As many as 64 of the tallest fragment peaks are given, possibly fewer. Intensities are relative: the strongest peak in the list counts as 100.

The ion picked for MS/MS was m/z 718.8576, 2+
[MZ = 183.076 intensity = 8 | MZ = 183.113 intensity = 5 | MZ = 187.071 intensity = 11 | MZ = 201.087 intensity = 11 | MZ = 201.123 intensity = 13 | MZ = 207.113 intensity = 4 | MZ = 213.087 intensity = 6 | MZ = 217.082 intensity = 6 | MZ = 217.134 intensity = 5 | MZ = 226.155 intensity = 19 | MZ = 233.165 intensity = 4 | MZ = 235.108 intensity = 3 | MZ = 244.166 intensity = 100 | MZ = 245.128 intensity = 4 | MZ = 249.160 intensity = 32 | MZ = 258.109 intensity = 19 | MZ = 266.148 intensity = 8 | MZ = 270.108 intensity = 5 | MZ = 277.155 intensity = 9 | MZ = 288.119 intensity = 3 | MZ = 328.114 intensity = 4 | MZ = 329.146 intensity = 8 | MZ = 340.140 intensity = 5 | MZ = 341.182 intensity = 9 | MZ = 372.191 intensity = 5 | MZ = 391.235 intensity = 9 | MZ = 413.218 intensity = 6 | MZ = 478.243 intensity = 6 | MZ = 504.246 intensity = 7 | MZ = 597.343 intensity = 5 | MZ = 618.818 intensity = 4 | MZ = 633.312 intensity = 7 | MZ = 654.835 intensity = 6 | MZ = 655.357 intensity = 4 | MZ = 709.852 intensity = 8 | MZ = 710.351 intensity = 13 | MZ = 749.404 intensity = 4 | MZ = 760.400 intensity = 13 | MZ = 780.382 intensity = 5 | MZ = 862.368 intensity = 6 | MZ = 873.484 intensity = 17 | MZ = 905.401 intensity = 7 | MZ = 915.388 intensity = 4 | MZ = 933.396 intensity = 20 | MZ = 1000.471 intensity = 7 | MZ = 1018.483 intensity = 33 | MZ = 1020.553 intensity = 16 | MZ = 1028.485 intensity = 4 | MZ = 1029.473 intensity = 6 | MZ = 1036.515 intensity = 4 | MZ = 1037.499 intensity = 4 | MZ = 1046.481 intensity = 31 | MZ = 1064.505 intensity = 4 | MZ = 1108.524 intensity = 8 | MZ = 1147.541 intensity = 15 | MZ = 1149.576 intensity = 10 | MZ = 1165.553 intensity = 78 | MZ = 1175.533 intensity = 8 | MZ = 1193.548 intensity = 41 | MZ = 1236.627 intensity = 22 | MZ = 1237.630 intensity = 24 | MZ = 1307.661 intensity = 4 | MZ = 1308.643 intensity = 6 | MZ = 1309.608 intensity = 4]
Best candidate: not identified
Precursor neutral mass: 1435.701 Da

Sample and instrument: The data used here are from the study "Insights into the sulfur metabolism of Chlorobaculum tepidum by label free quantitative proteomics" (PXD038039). Material from Chlorobaculum tepidum TLS was analysed. Sample conditions: material: whole cell lysate; time: 40 hours post incubation. Cleavage enzyme: trypsin. Fragmentation method: HCD.